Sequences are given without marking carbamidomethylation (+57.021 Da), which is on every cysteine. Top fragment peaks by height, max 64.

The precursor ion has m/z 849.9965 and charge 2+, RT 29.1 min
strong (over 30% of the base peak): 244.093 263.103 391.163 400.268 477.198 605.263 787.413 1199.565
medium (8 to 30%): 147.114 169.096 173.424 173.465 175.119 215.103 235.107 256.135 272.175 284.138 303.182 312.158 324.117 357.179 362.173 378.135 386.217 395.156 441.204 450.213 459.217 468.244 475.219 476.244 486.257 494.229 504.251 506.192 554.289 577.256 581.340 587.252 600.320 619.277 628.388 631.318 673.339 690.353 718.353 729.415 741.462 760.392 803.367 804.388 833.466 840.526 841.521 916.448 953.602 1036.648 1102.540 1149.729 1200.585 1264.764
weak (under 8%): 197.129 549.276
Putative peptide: ELKDLM[+15.9949]IVILDKPR
Probability: 0.90
Also possible: n/a
Molecular formula: C76H135N19O22S; Monoisotopic mass: 1697.9750 Da; Error: +2.0 ppm; Explained intensity: 18%; Backbone bonds with an ion: 8 of 13; Protein: Fructose-1,6-bisphosphatase (glpX, D5RCD7); Position in protein: 163-176; Organism: Fusobacterium nucleatum; Measured neutral mass: 1697.978 Da; Order not shown by the fragments: E1-D4, L5-M6, L10-D11
Annotation:
y1 +R 175.119
y2 +P 272.175
y3 +K 400.268
y5 +LD 628.388
y6 +I 741.462
y7 +V 840.526
y8 +I 953.602
b4 486.257
y9-CH4SO 1036.648
y11-CH4SO 1264.764
b4-H2O 468.244
b5-H2O 581.340

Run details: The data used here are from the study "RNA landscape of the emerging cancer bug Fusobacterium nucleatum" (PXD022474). Source organism: Fusobacterium nucleatum subsp. nucleatum ATCC 23726. Sample conditions: strain: ATCC 23726. Proteolytic enzyme: trypsin. Fragmentation by HCD; spectra measured on Orbitrap Fusion.